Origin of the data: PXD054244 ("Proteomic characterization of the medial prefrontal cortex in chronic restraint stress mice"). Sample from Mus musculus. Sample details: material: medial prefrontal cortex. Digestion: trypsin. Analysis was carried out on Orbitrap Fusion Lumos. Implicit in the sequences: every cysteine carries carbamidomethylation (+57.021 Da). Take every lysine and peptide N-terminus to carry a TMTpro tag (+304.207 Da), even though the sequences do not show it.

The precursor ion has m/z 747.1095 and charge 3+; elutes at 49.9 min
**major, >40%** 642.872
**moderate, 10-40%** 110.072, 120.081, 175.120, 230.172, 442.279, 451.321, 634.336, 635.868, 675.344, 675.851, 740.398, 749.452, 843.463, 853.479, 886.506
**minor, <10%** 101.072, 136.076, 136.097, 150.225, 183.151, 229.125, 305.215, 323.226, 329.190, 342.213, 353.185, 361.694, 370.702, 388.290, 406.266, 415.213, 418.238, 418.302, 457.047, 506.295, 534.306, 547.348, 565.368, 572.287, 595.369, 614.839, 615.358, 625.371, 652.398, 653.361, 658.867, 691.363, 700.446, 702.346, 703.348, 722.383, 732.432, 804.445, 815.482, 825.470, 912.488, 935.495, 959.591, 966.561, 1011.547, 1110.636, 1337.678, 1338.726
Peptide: SNFSLLTNVPIPSNK
Reliability: very strong, 99%
Modified residues: only the fixed ones
Theoretical neutral mass: 2238.2869 Da
Bonds covered: 10 of 14
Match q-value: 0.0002
From protein: 3',5'-cyclic-AMP phosphodiesterase 4A (Pde4a, O89084)
Measured neutral mass: 2238.307 Da
Stretches of unproven order: S1-N2, T7-V9, P10-I11
Peak annotations: 120.081 F immonium, 305.215 tag ion, 451.321 y1, 506.295 b2, 565.368 y2, 625.371 a3, 652.398 y3, 653.361 b3, 722.383 b4-18, 732.432 y4-17, 740.398 b4, 749.452 y4, 853.479 b5, 959.591 y6, 966.561 b6